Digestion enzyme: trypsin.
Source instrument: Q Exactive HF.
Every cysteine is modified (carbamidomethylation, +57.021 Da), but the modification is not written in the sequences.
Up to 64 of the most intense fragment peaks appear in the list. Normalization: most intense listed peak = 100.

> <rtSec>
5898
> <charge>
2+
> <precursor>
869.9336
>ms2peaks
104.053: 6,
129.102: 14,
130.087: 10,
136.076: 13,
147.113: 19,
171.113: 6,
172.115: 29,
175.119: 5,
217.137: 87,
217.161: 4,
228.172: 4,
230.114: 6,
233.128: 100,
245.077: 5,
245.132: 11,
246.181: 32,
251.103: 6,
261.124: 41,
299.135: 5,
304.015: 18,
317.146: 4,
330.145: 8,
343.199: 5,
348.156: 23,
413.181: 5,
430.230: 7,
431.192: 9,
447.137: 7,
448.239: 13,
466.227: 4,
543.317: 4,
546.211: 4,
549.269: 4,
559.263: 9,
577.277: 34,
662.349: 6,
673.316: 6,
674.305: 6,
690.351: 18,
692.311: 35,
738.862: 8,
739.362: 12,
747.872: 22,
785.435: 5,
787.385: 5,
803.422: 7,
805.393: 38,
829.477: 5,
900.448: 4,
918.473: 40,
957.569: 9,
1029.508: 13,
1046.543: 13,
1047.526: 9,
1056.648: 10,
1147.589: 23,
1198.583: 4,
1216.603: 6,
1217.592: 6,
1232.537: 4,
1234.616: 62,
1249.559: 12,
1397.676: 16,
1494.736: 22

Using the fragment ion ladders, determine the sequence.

Precursor at m/z 869.9336 and 2+, hence neutral mass 1737.853 Da.

y series, reading in from the C-terminus, initial value water plus a proton (19.018):
y1 147.113: +128.095 = K
y2 246.181: +99.068 = V
y4 448.239: +202.058 = a gap, perhaps A + M, or D + S
y5 577.277: +129.038 = E
y6 692.311: +115.034 = D
y7 805.393: +113.082 = L/I
y8 918.473: +113.080 = L/I
y9 1046.543: +128.070 = Q
y10 1147.589: +101.046 = T
y11 1234.616: +87.027 = S
y12 1397.676: +163.060 = Y
y13 1494.736: +97.060 = P
End of the y ladder to MH+: 244.12 = a gap, perhaps F + P, or L/I + M

The steps fix <244.12>PYSTQLLDE<202.058>VK, where a mass stands for residues that they leave open. Any L could be I.

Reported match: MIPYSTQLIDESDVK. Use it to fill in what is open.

The gap of 244.12 is MI, calculated 244.125.
The gap of 202.058 is SD, calculated 202.059.
Its calculated mass is 1737.850 Da, and the precursor gives 1737.853.

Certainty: almost certain
Ions assigned: imm(M) (104.053); y1-H2O (129.102); y1-NH3 (130.087); imm(Y) (136.076); y1 (147.113); a2 (217.137); y2-H2O (228.172); internal-TQ (230.114); internal-PY-CO (233.128); internal-DE (245.077); b2 (245.132); y2 (246.181); internal-YS (251.103); internal-PY (261.124); internal-STQ-H2O (299.135); internal-STQ (317.146); internal-PYS-H2O (330.145); y3-H2O (343.199); internal-PYS (348.156); y4-H2O (430.230); internal-DESD (447.137); y4 (448.239); y5 (577.277); y6-H2O (674.305); y6 (692.311); y13-H2O++ (738.862); y13-NH3++ (739.362); y13++ (747.872); y7-H2O (787.385); y7 (805.393); y8 (918.473); y9-NH3 (1029.508); y9 (1046.543); y10 (1147.589); y11-H2O (1216.603); y11-NH3 (1217.592); y11 (1234.616); y12 (1397.676); y13 (1494.736)